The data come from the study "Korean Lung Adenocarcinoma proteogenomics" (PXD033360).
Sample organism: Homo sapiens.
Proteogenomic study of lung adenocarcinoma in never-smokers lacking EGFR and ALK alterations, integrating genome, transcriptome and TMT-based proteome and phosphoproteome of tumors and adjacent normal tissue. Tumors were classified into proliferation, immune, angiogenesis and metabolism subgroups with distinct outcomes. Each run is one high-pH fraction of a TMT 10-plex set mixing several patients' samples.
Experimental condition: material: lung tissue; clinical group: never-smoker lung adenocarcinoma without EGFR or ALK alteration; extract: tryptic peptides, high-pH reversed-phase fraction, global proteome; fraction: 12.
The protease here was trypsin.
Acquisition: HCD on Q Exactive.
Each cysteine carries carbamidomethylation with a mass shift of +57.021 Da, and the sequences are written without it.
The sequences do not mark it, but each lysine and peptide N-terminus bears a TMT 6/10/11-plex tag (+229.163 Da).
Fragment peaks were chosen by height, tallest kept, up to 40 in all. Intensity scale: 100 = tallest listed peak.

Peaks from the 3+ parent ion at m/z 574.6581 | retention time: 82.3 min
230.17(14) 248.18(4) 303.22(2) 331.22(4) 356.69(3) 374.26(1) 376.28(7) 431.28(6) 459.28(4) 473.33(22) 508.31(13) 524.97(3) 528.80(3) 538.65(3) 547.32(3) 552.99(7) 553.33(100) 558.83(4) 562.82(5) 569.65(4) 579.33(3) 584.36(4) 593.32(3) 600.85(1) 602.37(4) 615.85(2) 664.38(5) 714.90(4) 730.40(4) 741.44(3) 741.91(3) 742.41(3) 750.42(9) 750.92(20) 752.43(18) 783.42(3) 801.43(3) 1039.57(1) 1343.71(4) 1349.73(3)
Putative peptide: TQM[+15.9949]TSAVREPK (99%)
Precursor mass error: -1.3 ppm | Share of listed intensity explained: 61% | Source protein: DNA-dependent protein kinase catalytic subunit (PRKDC, P78527) | Location: 206-216 | Organism: Homo sapiens | Neutral mass: 1720.952 Da | Residues the ladder does not order: S5-R8
Ions assigned: 230.17 is cleaved tag; 303.22 is a1; 331.22 is b1; 376.28 is y1; 431.28 is a2; 459.28 is b2; 473.33 is y2; 508.31 is y7^2+; 553.33 is precursor-CH4SO^3+; 558.83 is y8^2+; 584.36 is y3-H2O; 602.37 is y3; 741.44 is y4-NH3; 801.43 is b6-CH4SO